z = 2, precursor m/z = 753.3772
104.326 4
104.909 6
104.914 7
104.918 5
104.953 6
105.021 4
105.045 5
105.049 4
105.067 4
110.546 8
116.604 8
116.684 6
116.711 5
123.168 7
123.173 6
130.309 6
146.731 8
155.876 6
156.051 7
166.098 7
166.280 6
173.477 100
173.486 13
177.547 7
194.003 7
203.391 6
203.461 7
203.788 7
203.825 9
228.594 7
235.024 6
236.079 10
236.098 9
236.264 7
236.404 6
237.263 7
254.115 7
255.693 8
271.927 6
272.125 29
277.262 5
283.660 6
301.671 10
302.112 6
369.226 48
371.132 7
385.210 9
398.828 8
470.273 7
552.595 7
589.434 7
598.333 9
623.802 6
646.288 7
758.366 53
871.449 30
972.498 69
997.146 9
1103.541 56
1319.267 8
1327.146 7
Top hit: STTLMTIC(cam)GATPPR - very strong, 99%
Modifications: carbamidomethylation on C8 | Monoisotopic mass: 1504.7378 Da | Mass error: +1.4 ppm | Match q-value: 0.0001 | Species: Nitratidesulfovibrio vulgaris | Order taken from the database: S1-L4, G9-A10, P12-R14
Marked peaks:
272.125  b3-H2O+
369.226  y3+
385.210  b4-H2O+
470.273  y4+
598.333  y6+
758.366  y7+
871.449  y8+
972.498  y9+
1103.541  y10+

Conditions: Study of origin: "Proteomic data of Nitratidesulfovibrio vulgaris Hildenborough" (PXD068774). The sample was taken from Nitratidesulfovibrio vulgaris str. Hildenborough. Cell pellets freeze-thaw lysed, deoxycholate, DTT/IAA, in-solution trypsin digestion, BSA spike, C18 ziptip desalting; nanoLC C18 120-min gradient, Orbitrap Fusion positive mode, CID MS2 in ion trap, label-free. Experimental condition: strain: Hildenborough DSM 644; material: whole cell pellet; treatment: no sulfamethoxazole; dose: 0 µM; medium: hydrogen, acetate, sulfate; time: day 31, late stationary phase; extract: tryptic digest of crude extract. Peptides were generated by digestion with trypsin. Spectra were recorded on Orbitrap Fusion using HCD fragmentation.